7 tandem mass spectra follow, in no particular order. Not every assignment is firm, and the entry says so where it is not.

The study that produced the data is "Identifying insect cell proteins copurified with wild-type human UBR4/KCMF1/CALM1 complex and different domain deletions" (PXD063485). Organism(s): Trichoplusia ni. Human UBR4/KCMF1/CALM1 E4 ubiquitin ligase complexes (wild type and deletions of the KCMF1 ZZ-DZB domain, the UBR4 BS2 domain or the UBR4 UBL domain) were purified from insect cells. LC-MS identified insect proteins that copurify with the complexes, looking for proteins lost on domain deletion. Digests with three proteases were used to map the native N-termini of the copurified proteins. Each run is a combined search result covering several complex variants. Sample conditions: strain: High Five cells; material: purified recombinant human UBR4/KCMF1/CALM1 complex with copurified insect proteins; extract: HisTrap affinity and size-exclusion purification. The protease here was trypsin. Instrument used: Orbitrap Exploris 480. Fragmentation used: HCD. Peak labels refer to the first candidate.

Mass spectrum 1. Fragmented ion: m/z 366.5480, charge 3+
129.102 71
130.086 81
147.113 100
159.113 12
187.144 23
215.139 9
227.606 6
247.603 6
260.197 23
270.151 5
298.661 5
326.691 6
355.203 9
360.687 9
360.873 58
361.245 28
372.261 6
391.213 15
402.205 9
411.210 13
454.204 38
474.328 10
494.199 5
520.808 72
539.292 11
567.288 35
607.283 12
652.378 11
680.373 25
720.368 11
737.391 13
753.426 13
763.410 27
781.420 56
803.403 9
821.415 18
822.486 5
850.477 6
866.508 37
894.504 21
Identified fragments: y1 = 147.113; y2 = 260.197; y3 = 361.245; y4 = 474.328; y6++ = 372.261; y9++ = 520.808; b7 = 737.391; y1-H2O = 129.102; y1-NH3 = 130.086; b5-NH3 = 494.199; b5-NH3++ = 247.603; b6-NH3 = 607.283; b7-NH3 = 720.368; b7-NH3++ = 360.687; b8-NH3 = 821.415; b8-NH3++ = 411.210; p-NH3+++ = 360.873; int(IT-CO) = 187.144; int(IT) = 215.139; int(Q(-nh3)GER) = 454.204
Potential peptides:
1. GQ(-nh3)GERIITIK, probability 70%

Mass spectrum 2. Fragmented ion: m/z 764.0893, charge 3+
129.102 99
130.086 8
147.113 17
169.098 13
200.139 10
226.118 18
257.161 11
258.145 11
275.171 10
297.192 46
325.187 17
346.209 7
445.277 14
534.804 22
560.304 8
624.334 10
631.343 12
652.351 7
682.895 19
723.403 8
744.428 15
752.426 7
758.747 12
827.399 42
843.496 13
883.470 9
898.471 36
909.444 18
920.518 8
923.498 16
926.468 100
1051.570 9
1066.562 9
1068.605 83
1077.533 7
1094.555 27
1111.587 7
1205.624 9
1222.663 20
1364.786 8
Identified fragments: y1 = 147.113; y2 = 275.171; y3 = 346.209; y4 = 445.277; y5 = 560.304; y6 = 631.343; y7 = 744.428; y8 = 843.496; y10 = 1068.605; y10++ = 534.804; y13 = 1364.786; y13++ = 682.895; b8 = 827.399; b9 = 926.468; b11 = 1094.555; b12 = 1222.663; b18++ = 923.498; y1-NH3 = 130.086; y2-H2O = 257.161; y2-NH3 = 258.145; y10-NH3 = 1051.570; y15-NH3++ = 752.426; b9-NH3 = 909.444; b11-NH3 = 1077.533; b12-NH3 = 1205.624; a1 = 129.102; a9 = 898.471; a11 = 1066.562; int(PA) = 169.098; int(AK) = 200.139; int(PQ) = 226.118; int(PAK) = 297.192; int(PQV) = 325.187; int(PQVLAD) = 624.334
Potential peptides:
1. (carb)-LGREEAAGVPAKPQVLADVAQK, probability 60%

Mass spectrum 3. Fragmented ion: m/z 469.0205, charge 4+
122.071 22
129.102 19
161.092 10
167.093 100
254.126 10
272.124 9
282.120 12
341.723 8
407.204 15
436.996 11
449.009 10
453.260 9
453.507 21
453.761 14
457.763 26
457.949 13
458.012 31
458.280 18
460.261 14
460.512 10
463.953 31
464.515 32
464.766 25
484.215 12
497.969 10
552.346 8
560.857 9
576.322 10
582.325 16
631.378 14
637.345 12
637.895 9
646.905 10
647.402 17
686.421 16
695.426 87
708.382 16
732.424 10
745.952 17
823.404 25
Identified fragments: y6++ = 341.723; y10++ = 560.857; y12++ = 646.905; y13++ = 695.426; y13+++ = 463.953; y14++ = 745.952; b2 = 282.120; b4 = 484.215; b16+++ = 576.322; y1-H2O = 129.102; y10-NH3++ = 552.346; y12-H2O++ = 637.895; y13-H2O++ = 686.421; a1 = 167.093; a2 = 254.126; p-H2O++++ = 464.515; p-NH3++++ = 464.766
Potential peptides:
1. H(cam)STTPATPRGKPGRKPK, probability 25%
2. (cam)-HSTTPATPRGKPGRKPK, probability 15%
Localization is not certain.

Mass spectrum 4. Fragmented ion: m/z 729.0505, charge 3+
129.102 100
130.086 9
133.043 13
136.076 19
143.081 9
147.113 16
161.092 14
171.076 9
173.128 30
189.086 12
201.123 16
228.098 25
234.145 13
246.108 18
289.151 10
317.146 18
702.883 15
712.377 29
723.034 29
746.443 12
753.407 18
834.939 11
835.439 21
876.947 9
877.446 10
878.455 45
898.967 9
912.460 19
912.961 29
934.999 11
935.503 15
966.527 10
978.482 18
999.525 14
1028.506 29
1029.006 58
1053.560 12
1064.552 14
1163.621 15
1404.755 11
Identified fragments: y1 = 147.113; y10 = 1064.552; y11 = 1163.621; y14 = 1404.755; y14++ = 702.883; y15++ = 753.407; y16++ = 834.939; y17++ = 878.455; y18++ = 934.999; b2 = 189.086; b3 = 246.108; b4 = 317.146; y1-H2O = 129.102; y1-NH3 = 130.086; y2-NH3 = 201.123; b2-H2O = 171.076; b3-H2O = 228.098; a2 = 161.092; a4 = 289.151; int(AA) = 143.081; Imm-Y = 136.076; y16++ 13C = 835.439; y18++ 13C = 935.503
Potential peptides:
1. STGALSYTGAIVGARQN(deam)TFAAK, probability 70%
2. STGALSYTGAIVGARQ(deam)NTFAAK, probability 15%
Localization is not certain.
Protein match: Ankyrin repeat domain-containing protein 17 isoform X1 (LOC113496677, A0A7E5VUF2)

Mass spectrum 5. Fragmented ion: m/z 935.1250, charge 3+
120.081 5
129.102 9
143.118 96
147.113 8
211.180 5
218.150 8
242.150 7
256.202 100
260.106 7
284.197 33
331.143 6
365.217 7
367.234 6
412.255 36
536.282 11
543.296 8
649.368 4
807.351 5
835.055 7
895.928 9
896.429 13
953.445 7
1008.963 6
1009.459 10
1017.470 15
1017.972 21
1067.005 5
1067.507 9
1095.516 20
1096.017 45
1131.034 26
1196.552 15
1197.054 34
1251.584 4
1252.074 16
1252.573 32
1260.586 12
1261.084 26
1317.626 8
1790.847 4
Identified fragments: y1 = 147.113; y2 = 218.150; y3 = 365.217; y5 = 536.282; y6 = 649.368; y17 = 1790.847; y17++ = 895.928; y18++ = 953.445; y19++ = 1017.470; y20++ = 1067.005; y21++ = 1095.516; y22++ = 1131.034; y23++ = 1196.552; y24++ = 1260.586; b2 = 284.197; b3 = 412.255; b4 = 543.296; y1-H2O = 129.102; y19-NH3++ = 1008.963; y24-H2O++ = 1251.584; y24-NH3++ = 1252.074; a1 = 143.118; a2 = 256.202; int(LQ) = 242.150; int(QM) = 260.106; int(QMA) = 331.143; Imm-F = 120.081; y17++ 13C = 896.429; y19-NH3++ 13C = 1009.459; y19++ 13C = 1017.972; y20++ 13C = 1067.507; y21++ 13C = 1096.017; y23++ 13C = 1197.054; y24-NH3++ 13C = 1252.573; y24++ 13C = 1261.084
Potential peptides:
1. (cam)-LLQMAGVQDC(cam)YTSARGSTGTLGNFAK, probability 65%

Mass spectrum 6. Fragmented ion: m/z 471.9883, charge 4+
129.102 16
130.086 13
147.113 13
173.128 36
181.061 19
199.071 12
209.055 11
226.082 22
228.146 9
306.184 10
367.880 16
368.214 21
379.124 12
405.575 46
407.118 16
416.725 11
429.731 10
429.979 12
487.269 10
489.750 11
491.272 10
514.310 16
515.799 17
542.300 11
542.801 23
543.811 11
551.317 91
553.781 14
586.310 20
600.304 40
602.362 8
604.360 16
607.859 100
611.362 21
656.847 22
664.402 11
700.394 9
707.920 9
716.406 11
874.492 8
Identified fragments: y1 = 147.113; y4 = 514.310; y5 = 611.362; y5++ = 306.184; y10++ = 600.304; y11++ = 656.847; y1-H2O = 129.102; y1-NH3 = 130.086; y8-H3PO4 = 874.492; y9-H3PO4++ = 515.799; y10-H3PO4++ = 551.317; y11-H3PO4++ = 607.859; y12-H3PO4++ = 664.402; y13-H3PO4++ = 707.920; b2-H2O = 226.082; int(AR) = 228.146
Potential peptides:
1. ENESIIARPPS(ph)PPRNK, probability 95%
Modifications: phosphorylation on S11
Protein match: Venom dipeptidyl peptidase 4 (LOC113501552, A0A7E5WD01)

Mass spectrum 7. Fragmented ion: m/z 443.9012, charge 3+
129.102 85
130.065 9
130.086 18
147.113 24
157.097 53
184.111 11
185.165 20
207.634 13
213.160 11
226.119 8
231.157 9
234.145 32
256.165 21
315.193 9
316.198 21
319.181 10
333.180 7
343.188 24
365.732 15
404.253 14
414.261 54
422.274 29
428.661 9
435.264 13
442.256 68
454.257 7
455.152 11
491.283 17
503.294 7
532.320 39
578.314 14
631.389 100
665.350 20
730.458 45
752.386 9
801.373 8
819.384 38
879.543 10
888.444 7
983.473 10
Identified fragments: y1 = 147.113; y2 = 234.145; y4 = 404.253; y5 = 491.283; y6 = 578.314; y10 = 888.444; b2 = 343.188; b3 = 442.256; b6 = 665.350; b6++ = 333.180; b7 = 752.386; b10 = 983.473; y1-H2O = 129.102; y1-NH3 = 130.086; a2 = 315.193; a3 = 414.261
Potential peptides:
1. RWVPS(-h2o)GSSSGLSK, probability 65%
2. RWVPSGS(-h2o)SSGLSK, probability 20%
Localization is not certain.
Protein match: Protein enabled (LOC113505047, A0A7E5WRE6)